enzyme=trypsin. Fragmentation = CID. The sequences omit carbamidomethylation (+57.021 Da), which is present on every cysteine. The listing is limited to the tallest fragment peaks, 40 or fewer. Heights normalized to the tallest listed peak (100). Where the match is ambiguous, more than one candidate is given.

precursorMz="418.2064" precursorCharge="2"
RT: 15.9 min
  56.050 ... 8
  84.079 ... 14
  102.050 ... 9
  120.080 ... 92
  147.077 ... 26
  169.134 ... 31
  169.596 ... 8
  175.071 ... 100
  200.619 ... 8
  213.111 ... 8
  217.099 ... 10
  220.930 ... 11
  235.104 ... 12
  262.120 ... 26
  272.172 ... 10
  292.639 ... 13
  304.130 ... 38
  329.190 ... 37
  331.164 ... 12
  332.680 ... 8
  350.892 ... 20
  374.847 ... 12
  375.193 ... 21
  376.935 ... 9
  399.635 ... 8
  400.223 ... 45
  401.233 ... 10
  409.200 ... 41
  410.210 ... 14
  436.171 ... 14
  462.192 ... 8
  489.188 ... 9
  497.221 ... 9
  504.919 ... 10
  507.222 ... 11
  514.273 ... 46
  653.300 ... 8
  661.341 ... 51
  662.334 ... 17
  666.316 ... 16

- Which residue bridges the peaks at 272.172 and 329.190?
  Peak-to-peak difference 57.018; matches glycine (G), residue mass 57.021.

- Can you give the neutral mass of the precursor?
  834.398 Da, i.e. (m/z − 1.00728) × 2.

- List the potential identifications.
  SSFNAGPR
Probability: 0.99

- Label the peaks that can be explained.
  y2+	272.172
y3+	329.190
y4++	200.619
y5+	514.273
y6+	661.341
b2+	175.071
b5+	507.222
b3-H2O+	304.130
a2+	147.077
parent-H2O++	409.200
int(FN)	262.120
imm F	120.080